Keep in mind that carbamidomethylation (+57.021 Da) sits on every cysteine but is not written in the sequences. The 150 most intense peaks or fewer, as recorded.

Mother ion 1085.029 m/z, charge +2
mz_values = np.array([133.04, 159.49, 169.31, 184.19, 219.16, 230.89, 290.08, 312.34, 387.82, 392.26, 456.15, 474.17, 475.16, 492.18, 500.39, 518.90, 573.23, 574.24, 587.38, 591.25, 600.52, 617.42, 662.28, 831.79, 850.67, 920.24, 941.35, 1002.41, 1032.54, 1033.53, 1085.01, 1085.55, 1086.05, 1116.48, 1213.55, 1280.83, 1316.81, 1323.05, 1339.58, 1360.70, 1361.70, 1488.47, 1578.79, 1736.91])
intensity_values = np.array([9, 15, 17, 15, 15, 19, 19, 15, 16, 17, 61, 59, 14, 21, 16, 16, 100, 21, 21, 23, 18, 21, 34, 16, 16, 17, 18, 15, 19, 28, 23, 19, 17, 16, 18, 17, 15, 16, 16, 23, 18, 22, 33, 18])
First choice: (+27.99)-TCTTVAFTQVNSEDKGALAK (prob. 0.40)
Measured neutral mass: 2168.043 Da
Marked peaks:
573.23: b5-H2O
474.17: b4-H2O
662.28: b6
1578.79: y15
591.25: b5
1360.70: y13
492.18: b4
574.24: b5-H2O iso1
587.38: y6
1032.54: y10
290.08: b2
1361.70: y13 iso1
133.04: imm. C(cam)

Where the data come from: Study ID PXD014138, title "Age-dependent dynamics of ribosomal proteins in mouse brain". The biological source of the sample is Mus musculus. Recorded for this sample: strain: CD-1 IGS. Digestion of the proteins employed trypsin. Measurements were performed with Orbitrap Fusion as the instrument.